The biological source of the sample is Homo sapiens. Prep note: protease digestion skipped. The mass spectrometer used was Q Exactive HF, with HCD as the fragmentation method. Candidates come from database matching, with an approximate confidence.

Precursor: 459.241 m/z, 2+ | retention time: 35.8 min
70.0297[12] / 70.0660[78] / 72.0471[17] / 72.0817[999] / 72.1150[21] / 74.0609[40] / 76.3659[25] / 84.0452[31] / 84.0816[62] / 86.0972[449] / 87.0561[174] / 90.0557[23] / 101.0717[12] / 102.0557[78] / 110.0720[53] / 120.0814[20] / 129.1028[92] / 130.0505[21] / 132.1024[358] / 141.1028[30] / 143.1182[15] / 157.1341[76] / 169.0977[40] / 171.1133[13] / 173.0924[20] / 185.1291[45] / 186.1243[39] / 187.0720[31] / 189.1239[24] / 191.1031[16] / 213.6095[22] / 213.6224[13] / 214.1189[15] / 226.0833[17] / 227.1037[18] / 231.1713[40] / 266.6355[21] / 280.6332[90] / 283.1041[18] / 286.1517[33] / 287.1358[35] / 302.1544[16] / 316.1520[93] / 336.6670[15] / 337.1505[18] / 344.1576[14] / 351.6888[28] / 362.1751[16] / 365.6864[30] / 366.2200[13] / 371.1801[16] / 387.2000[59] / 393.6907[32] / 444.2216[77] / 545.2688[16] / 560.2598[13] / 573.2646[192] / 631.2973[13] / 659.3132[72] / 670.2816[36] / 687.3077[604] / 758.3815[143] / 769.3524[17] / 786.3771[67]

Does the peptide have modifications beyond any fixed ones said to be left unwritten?
No, none to report.

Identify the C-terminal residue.
L/I, leucine or isoleucine.

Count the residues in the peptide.
It contains 8 residues.

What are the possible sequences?
- RETGENVL [0.98]

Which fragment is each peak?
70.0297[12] [none] / 70.0660[78] [none] / 72.0471[17] [none] / 72.0817[999] [imm V] / 72.1150[21] [none] / 74.0609[40] [imm T] / 76.3659[25] [none] / 84.0452[31] [imm E-H2O] / 84.0816[62] [none] / 86.0972[449] [imm L/I] / 87.0561[174] [imm N] / 90.0557[23] [none] / 101.0717[12] [none] / 102.0557[78] [imm E] / 110.0720[53] [none] / 120.0814[20] [none] / 129.1028[92] [none] / 130.0505[21] [none] / 132.1024[358] [y1] / 141.1028[30] [none] / 143.1182[15] [none] / 157.1341[76] [none] / 169.0977[40] [none] / 171.1133[13] [none] / 173.0924[20] [none] / 185.1291[45] [none] / 186.1243[39] [int. NV-CO] / 187.0720[31] [int. GE] / 189.1239[24] [none] / 191.1031[16] [none] / 213.6095[22] [b4-H2O 2+] / 213.6224[13] [none] / 214.1189[15] [int. NV] / 226.0833[17] [none] / 227.1037[18] [none] / 231.1713[40] [y2] / 266.6355[21] [none] / 280.6332[90] [none] / 283.1041[18] [none] / 286.1517[33] [b2] / 287.1358[35] [b5 2+] / 302.1544[16] [none] / 316.1520[93] [none] / 336.6670[15] [none] / 337.1505[18] [none] / 344.1576[14] [b6 2+] / 351.6888[28] [none] / 362.1751[16] [none] / 365.6864[30] [none] / 366.2200[13] [none] / 371.1801[16] [none] / 387.2000[59] [b3] / 393.6907[32] [b7 2+] / 444.2216[77] [b4] / 545.2688[16] [a5] / 560.2598[13] [none] / 573.2646[192] [b5] / 631.2973[13] [none] / 659.3132[72] [a6] / 670.2816[36] [b6-NH3] / 687.3077[604] [b6] / 758.3815[143] [a7] / 769.3524[17] [b7-NH3] / 786.3771[67] [b7]

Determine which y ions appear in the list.
y1 and y2.

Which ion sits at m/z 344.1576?
The peak at m/z 344.1576 is b6 2+: the first 6 residues (RETGEN), charge 2+.

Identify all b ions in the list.
b2, b3, b4, b5, b6 and b7.

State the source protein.
Bifunctional UDP-N-acetylglucosamine 2-epimerase/N-acetylmannosamine kinase (GNE, Q9Y223), residues 325 to 332.